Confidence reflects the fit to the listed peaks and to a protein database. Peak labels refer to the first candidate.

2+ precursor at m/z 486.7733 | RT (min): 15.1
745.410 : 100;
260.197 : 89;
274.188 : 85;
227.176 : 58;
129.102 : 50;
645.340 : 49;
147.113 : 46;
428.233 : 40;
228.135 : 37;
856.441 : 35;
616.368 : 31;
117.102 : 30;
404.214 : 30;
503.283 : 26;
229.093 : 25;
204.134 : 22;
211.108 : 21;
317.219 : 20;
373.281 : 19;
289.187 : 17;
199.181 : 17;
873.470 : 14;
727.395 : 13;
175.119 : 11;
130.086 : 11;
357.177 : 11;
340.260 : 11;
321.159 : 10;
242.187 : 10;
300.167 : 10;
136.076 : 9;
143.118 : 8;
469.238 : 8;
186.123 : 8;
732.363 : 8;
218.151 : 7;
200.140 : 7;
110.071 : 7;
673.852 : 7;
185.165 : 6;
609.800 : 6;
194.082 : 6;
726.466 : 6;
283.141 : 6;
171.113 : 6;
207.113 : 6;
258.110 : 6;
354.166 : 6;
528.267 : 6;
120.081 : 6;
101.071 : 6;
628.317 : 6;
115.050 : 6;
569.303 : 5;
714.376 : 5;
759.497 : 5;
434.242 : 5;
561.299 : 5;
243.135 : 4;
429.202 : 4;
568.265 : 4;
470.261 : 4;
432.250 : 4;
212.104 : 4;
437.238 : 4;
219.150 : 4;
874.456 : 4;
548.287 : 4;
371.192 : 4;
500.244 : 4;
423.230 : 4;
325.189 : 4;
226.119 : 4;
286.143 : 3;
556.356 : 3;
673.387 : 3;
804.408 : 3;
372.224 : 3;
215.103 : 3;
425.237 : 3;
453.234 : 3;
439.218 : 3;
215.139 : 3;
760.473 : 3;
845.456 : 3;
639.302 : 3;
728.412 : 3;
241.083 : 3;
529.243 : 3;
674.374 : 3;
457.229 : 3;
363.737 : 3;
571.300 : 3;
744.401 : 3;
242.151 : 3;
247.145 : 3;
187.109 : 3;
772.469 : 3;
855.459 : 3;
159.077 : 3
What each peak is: {"147.113": "y1", "218.151": "y2", "289.187": "y3", "404.214": "y4", "503.283": "y5", "616.368": "y6", "745.410": "y7", "873.470": "y8", "437.238": "y8++", "228.135": "b2", "357.177": "b3", "470.261": "b4", "129.102": "y1-H2O", "130.086": "y1-NH3", "727.395": "y7-H2O", "855.459": "y8-H2O", "856.441": "y8-NH3", "428.233": "y8-H2O++", "211.108": "b2-NH3", "453.234": "b4-NH3", "200.140": "a2", "258.110": "int. DAA", "371.192": "int. QEL", "457.229": "int. ELVD", "101.071": "imm Q"}
Candidate: VQELVDAAK
Probability correct: 99%
Could also be: none
Explained intensity: 42%
Cleavages seen: 8 of 8
Protein: Branched-chain-amino-acid aminotransferase (Celly_0337, F0RHR3)
Protein's organism: Cellulophaga lytica
Precursor neutral mass: 971.532 Da

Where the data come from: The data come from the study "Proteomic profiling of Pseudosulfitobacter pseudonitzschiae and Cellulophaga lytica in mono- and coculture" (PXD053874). The study covers Cellulophaga lytica and Pseudosulfitobacter pseudonitzschiae. Sample details: material: cells from agar colonies; medium: RMAR agar (1.2% agar). For digestion, trypsin was used. MS instrument: Orbitrap Exploris 480 | fragmentation: HCD.